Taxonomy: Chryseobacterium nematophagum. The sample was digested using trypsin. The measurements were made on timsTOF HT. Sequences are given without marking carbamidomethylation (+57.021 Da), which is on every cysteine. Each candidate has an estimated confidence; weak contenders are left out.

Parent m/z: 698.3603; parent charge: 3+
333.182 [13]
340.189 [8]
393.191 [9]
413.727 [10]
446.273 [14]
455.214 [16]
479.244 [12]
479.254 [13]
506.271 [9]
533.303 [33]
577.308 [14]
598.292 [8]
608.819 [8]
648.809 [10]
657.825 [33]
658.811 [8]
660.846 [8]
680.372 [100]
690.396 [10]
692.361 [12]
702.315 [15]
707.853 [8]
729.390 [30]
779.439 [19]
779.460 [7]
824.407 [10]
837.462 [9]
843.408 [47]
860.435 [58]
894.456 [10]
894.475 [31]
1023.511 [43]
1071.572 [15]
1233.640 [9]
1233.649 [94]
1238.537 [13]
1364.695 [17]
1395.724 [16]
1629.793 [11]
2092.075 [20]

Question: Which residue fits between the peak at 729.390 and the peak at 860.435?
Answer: Observed difference: 131.045. Matching residue: methionine (M). Residue mass: 131.040.

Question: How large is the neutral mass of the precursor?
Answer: Neutral mass: 2092.059 Da; formula: (m/z − 1.00728) × 3.

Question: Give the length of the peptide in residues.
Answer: Length: 18 residues.

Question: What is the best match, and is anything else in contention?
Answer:
- QDKPFLMPIEDVFSITGR (99%)

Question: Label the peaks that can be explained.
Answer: 446.273 (y4), 533.303 (y5), 680.372 (y6), 779.439 (y7), 894.475 (y8), 1023.511 (y9), 1233.649 (y11), 1364.695 (y12), 729.390 (b6), 860.435 (b7), 479.244 (b8^2+), 657.825 (b11^2+), 824.407 (b14^2+), 608.819 (y11-17^2+), 598.292 (b5-18), 843.408 (b7-17), 648.809 (b11-18^2+), 1629.793 (b14-18), 692.361 (parent-18^3+), 340.189 (internal-PIE), 455.214 (internal-PIED)

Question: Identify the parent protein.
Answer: Elongation factor Tu (tuf, A0A3M7TJ53), residues 207 to 224.

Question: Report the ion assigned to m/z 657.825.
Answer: That peak, m/z 657.825, is b11^2+: the first 11 residues (QDKPFLMPIED), charge 2+.